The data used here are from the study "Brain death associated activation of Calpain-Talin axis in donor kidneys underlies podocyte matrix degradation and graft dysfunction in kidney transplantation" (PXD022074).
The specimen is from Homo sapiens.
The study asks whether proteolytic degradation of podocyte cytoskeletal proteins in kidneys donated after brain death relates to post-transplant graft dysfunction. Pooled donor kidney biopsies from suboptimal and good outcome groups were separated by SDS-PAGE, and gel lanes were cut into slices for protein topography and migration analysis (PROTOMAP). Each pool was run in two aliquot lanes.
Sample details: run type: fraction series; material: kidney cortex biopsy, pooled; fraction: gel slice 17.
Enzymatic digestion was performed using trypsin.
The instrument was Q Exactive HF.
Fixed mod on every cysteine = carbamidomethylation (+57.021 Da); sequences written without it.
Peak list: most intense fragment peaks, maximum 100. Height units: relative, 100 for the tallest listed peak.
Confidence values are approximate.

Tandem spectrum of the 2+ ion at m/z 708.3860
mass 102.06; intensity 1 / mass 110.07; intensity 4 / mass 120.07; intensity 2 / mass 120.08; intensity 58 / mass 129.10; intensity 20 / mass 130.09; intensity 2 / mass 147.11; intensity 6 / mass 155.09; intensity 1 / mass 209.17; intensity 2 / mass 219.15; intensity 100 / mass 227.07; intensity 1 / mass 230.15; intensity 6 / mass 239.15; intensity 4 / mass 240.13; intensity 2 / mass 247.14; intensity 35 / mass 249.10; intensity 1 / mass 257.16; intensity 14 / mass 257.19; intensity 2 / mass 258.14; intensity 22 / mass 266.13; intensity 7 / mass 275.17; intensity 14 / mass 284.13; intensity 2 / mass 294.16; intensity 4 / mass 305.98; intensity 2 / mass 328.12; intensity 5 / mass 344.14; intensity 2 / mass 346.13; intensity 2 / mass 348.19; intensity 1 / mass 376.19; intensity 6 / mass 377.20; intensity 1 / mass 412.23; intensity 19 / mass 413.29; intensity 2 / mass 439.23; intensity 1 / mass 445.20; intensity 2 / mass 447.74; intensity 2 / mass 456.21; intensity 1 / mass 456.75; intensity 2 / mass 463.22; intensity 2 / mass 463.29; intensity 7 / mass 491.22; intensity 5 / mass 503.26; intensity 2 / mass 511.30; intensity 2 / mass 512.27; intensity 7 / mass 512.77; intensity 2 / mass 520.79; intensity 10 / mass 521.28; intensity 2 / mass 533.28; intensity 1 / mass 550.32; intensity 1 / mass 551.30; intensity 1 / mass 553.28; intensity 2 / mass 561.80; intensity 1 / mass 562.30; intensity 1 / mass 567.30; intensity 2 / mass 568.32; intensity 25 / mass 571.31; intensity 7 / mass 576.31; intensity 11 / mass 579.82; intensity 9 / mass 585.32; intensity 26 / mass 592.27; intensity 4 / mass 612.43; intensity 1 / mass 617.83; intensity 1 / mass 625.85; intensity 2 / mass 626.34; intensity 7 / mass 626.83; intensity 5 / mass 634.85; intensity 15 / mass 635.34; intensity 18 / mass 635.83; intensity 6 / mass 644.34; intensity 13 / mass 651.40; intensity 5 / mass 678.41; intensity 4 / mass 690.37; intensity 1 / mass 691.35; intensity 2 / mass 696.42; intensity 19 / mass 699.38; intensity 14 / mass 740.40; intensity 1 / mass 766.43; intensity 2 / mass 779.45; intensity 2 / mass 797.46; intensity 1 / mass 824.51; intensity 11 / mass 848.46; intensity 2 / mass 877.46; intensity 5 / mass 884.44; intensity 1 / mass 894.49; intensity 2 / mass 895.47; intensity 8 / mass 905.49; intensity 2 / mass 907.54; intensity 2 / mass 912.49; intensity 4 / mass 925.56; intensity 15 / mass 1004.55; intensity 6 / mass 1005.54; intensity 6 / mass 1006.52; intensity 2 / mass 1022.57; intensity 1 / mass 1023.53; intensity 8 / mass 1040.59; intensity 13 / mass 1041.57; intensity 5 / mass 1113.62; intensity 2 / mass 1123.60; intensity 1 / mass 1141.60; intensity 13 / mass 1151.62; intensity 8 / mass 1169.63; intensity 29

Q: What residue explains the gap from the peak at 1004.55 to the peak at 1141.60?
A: Gap 137.05: histidine (H), residue mass 137.06.

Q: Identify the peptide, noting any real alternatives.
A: FVEDTKKGVHQK
Estimated confidence: near certain, 99%

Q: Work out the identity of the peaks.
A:
mz,ion
147.11,y_1
275.17,y_2
412.23,y_3
511.30,y_4
568.32,y_5
696.42,y_6
824.51,y_7
925.56,y_8
463.29,y_8++
1040.59,y_9
520.79,y_9++
1169.63,y_10
585.32,y_10++
634.85,y_11++
247.14,b_2
376.19,b_3
491.22,b_4
592.27,b_5
848.46,b_7
1004.55,b_9
1141.60,b_10
571.31,b_10++
635.34,b_11++
129.10,y_1-H2O
130.09,y_1-NH3
257.16,y_2-H2O
258.14,y_2-NH3
551.30,y_5-NH3
907.54,y_8-H2O
1022.57,y_9-H2O
1151.62,y_10-H2O
576.31,y_10-H2O++
625.85,y_11-H2O++
626.34,y_11-NH3++
1123.60,b_10-H2O
562.30,b_10-H2O++
219.15,a_2
348.19,a_3
463.22,a_4
699.38,precursor-H2O++
230.15,int(TK)
266.13,int(HQ)
294.16,int(GVH)
344.14,int(VED)
413.29,int(KKGV)
102.06,imm. E
110.07,imm. H
120.08,imm. F